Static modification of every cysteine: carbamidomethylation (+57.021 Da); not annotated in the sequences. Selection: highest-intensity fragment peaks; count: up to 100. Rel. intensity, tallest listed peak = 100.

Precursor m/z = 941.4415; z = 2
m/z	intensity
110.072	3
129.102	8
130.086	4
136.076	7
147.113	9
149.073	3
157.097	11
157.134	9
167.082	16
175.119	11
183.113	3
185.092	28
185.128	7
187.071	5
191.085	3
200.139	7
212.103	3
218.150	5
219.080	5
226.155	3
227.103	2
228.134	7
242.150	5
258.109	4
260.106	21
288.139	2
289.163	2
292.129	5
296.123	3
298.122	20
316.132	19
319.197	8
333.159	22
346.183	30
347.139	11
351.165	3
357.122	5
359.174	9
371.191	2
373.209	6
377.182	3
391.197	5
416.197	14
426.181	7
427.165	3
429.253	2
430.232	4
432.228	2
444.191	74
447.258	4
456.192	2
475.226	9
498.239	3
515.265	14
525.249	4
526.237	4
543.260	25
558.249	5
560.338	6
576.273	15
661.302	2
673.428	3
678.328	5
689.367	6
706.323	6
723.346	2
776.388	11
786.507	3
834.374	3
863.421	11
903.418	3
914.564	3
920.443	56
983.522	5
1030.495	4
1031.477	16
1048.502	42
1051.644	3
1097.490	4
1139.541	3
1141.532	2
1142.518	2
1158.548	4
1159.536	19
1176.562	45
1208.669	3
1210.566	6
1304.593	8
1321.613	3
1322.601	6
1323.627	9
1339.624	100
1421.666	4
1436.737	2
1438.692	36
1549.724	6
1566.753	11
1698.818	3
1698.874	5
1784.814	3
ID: PSMQVYQQGSSLTEGNR - 0.99
Formula: C77H124N24O29S
Theoretical neutral mass: 1880.8687 Da
Precursor mass error: -0.1 ppm
Intensity explained: 78%
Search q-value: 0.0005
Protein: Eukaryotic translation initiation factor 5 (LOC118267830, A0A9R0DP28)
Position in protein: 151-167
Precursor neutral mass: 1880.868 Da
Specificity: one end was not made by the enzyme
Annotated peaks: y1 175.119, y2 289.163, y3 346.183, y4 475.226, y5 576.273, y7 776.388, y8 863.421, y9 920.443, y10 1048.502, y11 1176.562, y12 1339.624, y13 1438.692, y14 1566.753, y16 1784.814, b2 185.092, b3 316.132, b4 444.191, b5 543.260, b6 706.323, b7 834.374, y9-NH3 903.418, y10-H2O 1030.495, y10-NH3 1031.477, y11-H2O 1158.548, y11-NH3 1159.536, y12-H2O 1321.613, y12-NH3 1322.601, y13-NH3 1421.666, y14-NH3 1549.724, b2-H2O 167.082, b3-H2O 298.122, b4-H2O 426.181, b4-NH3 427.165, b5-H2O 525.249, b5-NH3 526.237, a2 157.097, a3 288.139, a4 416.197, a5 515.265, a6 678.328, internal EG 187.071, internal SM-CO 191.085, internal QV-CO 200.139, internal SM 219.080, internal QV 228.134, internal MQ 260.106, internal YQ 292.129, internal SMQ 347.139, internal MQV 359.174, internal QVY 391.197, immonium Y 136.076

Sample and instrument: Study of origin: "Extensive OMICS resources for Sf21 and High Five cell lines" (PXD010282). Organisms in this study: Spodoptera frugiperda and Trichoplusia ni. Conditions of this sample: strain: Sf21; material: cells; extract: tryptic peptides, high pH reversed-phase prefractionated; method: MaxQuant Andromeda peak list, HCD FTMS. The protease here was trypsin. Processing: isotope clusters collapsed and converted to charge 1; other peaks left as measured.